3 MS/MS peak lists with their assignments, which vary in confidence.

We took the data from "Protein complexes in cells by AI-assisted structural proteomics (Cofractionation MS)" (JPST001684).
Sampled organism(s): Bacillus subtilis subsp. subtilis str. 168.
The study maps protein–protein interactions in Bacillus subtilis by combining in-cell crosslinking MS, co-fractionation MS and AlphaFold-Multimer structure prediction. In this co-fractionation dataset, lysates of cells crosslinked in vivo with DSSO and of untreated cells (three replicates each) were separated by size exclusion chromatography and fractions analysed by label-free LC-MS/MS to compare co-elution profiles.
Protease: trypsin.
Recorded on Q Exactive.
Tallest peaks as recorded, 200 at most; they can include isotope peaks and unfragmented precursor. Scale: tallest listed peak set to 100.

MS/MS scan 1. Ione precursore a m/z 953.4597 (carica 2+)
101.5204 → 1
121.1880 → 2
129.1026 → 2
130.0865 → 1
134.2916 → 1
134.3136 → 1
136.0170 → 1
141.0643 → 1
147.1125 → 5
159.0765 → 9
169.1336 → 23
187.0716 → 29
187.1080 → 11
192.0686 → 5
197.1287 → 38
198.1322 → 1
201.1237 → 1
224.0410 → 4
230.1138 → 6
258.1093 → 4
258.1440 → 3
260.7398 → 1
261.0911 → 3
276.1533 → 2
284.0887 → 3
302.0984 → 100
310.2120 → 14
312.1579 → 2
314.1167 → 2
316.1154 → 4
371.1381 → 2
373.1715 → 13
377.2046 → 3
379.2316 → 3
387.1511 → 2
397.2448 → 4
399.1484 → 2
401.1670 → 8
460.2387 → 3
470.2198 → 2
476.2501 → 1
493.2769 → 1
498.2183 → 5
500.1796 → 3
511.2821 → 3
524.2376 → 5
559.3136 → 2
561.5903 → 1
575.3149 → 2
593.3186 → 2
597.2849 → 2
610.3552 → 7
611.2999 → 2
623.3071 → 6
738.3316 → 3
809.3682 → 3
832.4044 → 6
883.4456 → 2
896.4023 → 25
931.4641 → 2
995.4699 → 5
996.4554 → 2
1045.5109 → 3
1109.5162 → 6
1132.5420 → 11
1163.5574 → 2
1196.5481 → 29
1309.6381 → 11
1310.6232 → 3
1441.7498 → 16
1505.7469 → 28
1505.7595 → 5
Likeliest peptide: DADVPVISNVSADVM(ox)TEK (prob. 99%)
Ions assigned: 129.1026 y1-H2O | 130.0865 y1-NH3 | 147.1125 y1 | 159.0765 a2 | 169.1336 internal VP-CO | 187.0716 b2 | 187.1080 internal VS | 197.1287 internal VP | 198.1322 internal VP M+1 | 201.1237 internal IS | 258.1440 y2-H2O | 276.1533 y2 | 284.0887 b3-H2O | 302.0984 b3 | 310.2120 internal PVI | 312.1579 internal DVP | 373.1715 a4 | 377.2046 y3 | 397.2448 internal PVIS | 401.1670 b4 | 460.2387 y4-CH4SO | 498.2183 b5 | 524.2376 y4 | 597.2849 b6 | 610.3552 internal PVISNV | 623.3071 y5 | 738.3316 y6 | 809.3682 y7 | 832.4044 y8-CH4SO | 896.4023 y8 | 995.4699 y9 | 1045.5109 y10-CH4SO | 1109.5162 y10 | 1132.5420 y11-CH4SO | 1196.5481 y11 | 1309.6381 y12 | 1441.7498 y14-CH4SO | 1505.7469 y14

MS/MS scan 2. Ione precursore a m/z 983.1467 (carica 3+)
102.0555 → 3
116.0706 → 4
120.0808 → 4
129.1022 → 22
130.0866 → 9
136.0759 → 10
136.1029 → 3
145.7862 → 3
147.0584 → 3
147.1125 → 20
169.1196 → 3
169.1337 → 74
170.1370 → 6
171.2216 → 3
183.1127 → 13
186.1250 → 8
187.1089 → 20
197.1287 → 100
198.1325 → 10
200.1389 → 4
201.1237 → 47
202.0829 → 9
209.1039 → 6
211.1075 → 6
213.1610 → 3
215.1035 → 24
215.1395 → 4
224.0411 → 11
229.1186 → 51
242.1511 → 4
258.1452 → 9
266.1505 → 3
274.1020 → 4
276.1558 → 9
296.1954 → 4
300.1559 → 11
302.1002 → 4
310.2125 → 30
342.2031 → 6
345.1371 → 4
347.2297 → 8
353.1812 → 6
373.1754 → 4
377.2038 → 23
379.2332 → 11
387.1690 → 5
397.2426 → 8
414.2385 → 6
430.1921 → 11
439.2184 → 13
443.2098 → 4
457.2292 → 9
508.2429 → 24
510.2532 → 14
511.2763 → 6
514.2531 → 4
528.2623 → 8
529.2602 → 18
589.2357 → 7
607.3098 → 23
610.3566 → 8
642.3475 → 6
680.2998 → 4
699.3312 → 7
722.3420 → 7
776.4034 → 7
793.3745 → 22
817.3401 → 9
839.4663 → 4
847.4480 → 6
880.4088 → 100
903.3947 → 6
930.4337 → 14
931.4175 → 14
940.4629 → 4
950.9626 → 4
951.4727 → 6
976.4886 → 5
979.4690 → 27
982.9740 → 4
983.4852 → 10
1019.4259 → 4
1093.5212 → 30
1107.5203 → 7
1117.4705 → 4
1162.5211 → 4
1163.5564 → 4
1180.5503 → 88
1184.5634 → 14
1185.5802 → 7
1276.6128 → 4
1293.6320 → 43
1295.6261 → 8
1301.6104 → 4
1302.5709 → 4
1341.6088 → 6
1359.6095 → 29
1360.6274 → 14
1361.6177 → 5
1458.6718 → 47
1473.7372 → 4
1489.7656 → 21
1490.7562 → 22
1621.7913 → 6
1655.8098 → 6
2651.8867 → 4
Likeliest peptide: EVLDAC[+71.0371]DIKDADVPVISNVSADVMTEK (prob. 90%)
Ions assigned: 102.0555 a1 | 129.1022 y1-H2O | 130.0866 y1-NH3 | 147.1125 y1 | 169.1337 internal VP-CO | 170.1370 internal VP-CO M+1 | 187.1089 internal VS | 197.1287 internal VP | 198.1325 internal VP M+1 | 201.1237 a2 | 202.0829 internal SN | 211.1075 b2-H2O | 213.1610 internal VL | 215.1035 internal DV | 229.1186 b2 | 258.1452 y2-H2O | 274.1020 internal SAD | 276.1558 y2 | 296.1954 internal VPV | 300.1559 internal LDA | 302.1002 internal DAD | 310.2125 internal PVI | 342.2031 b3 | 377.2038 y3 | 397.2426 internal PVIS | 430.1921 internal KDAD | 439.2184 b4-H2O | 457.2292 b4 | 508.2429 y4 | 510.2532 b5-H2O | 528.2623 b5 | 607.3098 y5 | 610.3566 internal PVISNV | 680.2998 b12^2+ | 722.3420 y6 | 793.3745 y7 | 817.3401 b7 | 880.4088 y8 | 930.4337 b8 | 979.4690 y9 | 1093.5212 y10 | 1180.5503 y11 | 1276.6128 y12-NH3 | 1293.6320 y12 | 1341.6088 b12-H2O | 1359.6095 b12 | 1458.6718 b13 | 1489.7656 y14 | 1490.7562 y14 M+1

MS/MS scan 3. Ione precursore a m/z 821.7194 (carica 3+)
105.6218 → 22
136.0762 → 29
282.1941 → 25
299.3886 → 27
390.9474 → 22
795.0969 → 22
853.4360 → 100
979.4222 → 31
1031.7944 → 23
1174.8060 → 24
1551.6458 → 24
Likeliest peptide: EASNWDYLISPNGYSTEIFTR (prob. 60%); else anything else (prob. 40%)
Ions assigned: 136.0762 immonium Y | 853.4360 y7 | 979.4222 b8